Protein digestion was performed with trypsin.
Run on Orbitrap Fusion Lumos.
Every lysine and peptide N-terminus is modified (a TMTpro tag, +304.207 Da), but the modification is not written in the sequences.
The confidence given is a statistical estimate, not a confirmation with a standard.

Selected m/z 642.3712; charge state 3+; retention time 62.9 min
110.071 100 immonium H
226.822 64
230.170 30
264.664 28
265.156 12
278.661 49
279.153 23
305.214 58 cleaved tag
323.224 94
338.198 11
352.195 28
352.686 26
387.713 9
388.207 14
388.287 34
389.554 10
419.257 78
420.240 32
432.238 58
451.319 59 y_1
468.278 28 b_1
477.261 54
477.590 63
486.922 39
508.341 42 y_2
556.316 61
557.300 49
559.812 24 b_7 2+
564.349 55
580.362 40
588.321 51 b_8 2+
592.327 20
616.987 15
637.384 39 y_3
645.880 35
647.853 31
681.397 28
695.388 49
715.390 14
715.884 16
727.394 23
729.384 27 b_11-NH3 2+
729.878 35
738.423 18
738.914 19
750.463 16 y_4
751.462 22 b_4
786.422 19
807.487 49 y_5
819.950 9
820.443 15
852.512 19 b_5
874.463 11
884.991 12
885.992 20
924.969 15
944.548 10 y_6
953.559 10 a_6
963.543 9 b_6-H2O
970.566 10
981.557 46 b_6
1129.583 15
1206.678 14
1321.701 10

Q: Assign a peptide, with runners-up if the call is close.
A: YLLGTEHGIQ[+0.9840]GK
Confidence: 0.99

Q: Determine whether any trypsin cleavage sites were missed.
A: Count: 0.

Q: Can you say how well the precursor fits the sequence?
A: Error +0.1 ppm vs. calculated m/z 642.3711.

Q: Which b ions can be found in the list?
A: b1, b4, b5, b6, b7 and b8.

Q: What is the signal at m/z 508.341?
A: The identity of the m/z 508.341 peak is y_2: the last 2 residues (GK), charge 1+.